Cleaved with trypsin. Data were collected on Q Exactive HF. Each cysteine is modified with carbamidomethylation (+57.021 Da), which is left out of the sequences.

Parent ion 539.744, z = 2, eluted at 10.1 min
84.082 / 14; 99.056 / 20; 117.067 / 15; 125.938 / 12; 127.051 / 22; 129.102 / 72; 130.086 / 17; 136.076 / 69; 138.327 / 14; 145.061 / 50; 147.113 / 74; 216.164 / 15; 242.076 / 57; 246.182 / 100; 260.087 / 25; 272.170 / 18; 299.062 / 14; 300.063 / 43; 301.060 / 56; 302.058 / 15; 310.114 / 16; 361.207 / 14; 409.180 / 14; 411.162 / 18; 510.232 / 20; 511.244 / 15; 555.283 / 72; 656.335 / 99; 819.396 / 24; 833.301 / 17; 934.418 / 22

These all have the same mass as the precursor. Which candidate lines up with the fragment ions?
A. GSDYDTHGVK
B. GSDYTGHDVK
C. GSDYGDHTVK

Answer: B, GSDYTGHDVK.

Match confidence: 99%
Peak labels:
  147.113 y1
  246.182 y2
  361.207 y3
  555.283 y5
  656.335 y6
  819.396 y7
  934.418 y8
  145.061 b2
  260.087 b3
  833.301 b8
  129.102 y1-H2O
  130.086 y1-NH3
  127.051 b2-H2O
  242.076 b3-H2O
  117.067 a2
  310.114 GHD internal
  409.180 GHDV internal
  411.162 TGHD internal
  84.082 immonium K-NH3
  136.076 immonium Y